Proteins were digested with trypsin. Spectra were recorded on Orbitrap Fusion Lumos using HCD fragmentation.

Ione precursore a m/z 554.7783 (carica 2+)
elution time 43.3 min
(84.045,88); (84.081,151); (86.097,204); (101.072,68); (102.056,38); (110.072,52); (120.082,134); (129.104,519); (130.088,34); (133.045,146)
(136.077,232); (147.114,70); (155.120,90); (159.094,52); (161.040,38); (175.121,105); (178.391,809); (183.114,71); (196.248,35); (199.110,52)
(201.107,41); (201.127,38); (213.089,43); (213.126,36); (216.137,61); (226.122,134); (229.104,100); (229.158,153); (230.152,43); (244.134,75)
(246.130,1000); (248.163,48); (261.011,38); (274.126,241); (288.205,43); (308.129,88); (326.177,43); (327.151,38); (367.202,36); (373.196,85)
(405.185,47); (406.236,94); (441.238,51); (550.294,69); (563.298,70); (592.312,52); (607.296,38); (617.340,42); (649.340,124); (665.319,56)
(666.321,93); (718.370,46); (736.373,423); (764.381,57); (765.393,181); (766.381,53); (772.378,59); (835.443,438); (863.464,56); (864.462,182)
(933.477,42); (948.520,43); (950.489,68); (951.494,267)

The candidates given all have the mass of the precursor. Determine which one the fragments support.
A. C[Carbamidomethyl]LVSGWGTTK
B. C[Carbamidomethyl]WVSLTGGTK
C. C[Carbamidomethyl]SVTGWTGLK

Chosen: A (C[Carbamidomethyl]LVSGWGTTK). Number of matched b and y ions: 10 for A, 3 for B and 2 for C.

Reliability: 0.99
Peak labels: y1 +K = 147.11; y2 +T = 248.16; y4 +GT = 406.24; y5 +W = 592.31; y6 +G = 649.34; y7 +S = 736.37; y8 +V = 835.44; y9 +L = 948.52; b2 +C[Carbamidomethyl]L = 274.13; b3 +V = 373.20; y1-18 = 129.10; y1-17 = 130.09; y2-18 = 230.15; y7-18 = 718.37; a1 = 133.05; a2 = 246.13; int. VSG-18 = 226.12; int. VSG = 244.13; immonium K-17 = 84.08; immonium L/I = 86.10; immonium W = 159.09